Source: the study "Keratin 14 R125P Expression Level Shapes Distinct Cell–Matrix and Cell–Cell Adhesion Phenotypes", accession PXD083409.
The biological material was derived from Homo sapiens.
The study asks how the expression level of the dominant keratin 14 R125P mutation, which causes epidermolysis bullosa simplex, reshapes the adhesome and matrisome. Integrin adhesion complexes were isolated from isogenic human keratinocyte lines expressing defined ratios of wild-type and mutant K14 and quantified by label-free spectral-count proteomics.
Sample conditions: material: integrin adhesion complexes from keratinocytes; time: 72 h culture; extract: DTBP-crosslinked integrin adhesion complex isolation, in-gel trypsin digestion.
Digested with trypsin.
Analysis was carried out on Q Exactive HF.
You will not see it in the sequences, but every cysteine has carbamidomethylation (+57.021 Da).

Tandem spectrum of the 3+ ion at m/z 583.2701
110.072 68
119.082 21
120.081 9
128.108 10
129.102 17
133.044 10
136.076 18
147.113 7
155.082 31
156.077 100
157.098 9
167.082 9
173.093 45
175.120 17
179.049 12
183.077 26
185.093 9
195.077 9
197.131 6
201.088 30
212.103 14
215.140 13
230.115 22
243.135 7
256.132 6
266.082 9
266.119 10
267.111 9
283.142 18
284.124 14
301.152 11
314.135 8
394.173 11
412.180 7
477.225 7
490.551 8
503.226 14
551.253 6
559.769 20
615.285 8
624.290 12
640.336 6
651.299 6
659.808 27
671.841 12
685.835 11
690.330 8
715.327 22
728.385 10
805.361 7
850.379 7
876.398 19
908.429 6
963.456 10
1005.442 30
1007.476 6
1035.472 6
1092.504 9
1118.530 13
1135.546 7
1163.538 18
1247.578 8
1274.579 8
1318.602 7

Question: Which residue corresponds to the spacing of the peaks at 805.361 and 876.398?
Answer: The peaks are 71.037 apart, matching alanine (A) with residue mass 71.037.

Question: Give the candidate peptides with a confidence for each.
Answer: EATQAEIEADRSYQH
Probability: 99%
Other candidates: -

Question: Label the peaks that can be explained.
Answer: 110.072: imm. H; 136.076: imm. Y; 156.077: y1; 173.093: a2; 183.077: b2-H2O; 201.088: b2; 212.103: int TQ-H2O; 215.140: int EI-CO; 230.115: int TQ; 243.135: int EI; 267.111: y2-NH3; 283.142: int ATQ-H2O; 284.124: b3-H2O; 301.152: int ATQ; 412.180: b4-H2O; 503.226: y8^2; 551.253: y9-NH3^2; 559.769: y9^2; 615.285: y10-H2O^2; 624.290: y10^2; 651.299: b12^2; 659.808: y11^2; 690.330: y5; 715.327: y12-NH3^2; 805.361: y6; 876.398: y7; 1005.442: y8; 1118.530: y9; 1247.578: y10; 1318.602: y11

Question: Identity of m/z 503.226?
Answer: m/z 503.226 is y8^2: the last 8 residues (EADRSYQH), charge 2+.